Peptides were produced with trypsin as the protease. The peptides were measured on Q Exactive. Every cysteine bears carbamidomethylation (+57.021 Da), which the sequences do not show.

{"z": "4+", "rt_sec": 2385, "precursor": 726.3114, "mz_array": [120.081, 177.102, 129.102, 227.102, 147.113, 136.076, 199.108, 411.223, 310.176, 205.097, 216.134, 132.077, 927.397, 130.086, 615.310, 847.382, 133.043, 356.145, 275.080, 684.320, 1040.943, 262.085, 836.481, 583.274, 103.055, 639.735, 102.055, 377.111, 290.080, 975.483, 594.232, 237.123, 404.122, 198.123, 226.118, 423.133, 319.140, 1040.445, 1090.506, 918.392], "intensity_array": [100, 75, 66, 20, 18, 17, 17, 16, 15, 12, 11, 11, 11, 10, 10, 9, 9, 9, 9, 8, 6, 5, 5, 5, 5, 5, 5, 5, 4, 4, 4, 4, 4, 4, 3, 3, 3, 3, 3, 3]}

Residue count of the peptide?
The peptide has 24 residues.

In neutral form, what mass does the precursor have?
With 1.00728 as the proton mass, (m/z − 1.00728) × 4 = 2901.216 Da.

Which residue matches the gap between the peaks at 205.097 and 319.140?
Peak-to-peak difference 114.043; matches asparagine (N), residue mass 114.043.

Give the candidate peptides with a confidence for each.
GFNCESKPEPEETCFDKYTGN[+0.9840]TYK
Confidence in the match: secure, 98%

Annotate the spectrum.
- immonium E, 102.055
- immonium F, 120.081
- y1-H2O, 129.102
- y1-NH3, 130.086
- immonium C(cam), 133.043
- immonium Y, 136.076
- y1, 147.113
- a2, 177.102
- internal SK-H2O, 198.123
- internal PE-CO, 199.108
- b2, 205.097
- internal SK, 216.134
- internal PE, 227.102
- internal TC, 262.085
- internal NC, 275.080
- internal CE, 290.080
- y2, 310.176
- b3, 319.140
- internal EPE, 356.145
- internal CES, 377.111
- internal NCE, 404.122
- y3, 411.223
- internal CFD, 423.133
- y5, 583.274
- y6, 684.320
- y7, 847.382
- y15-H2O 2+, 918.392
- y15 2+, 927.397
- y8, 975.483
- y17 2+, 1040.445
- y17 2+ 13C, 1040.943
- y9, 1090.506

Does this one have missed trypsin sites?
1, C-terminal to K17.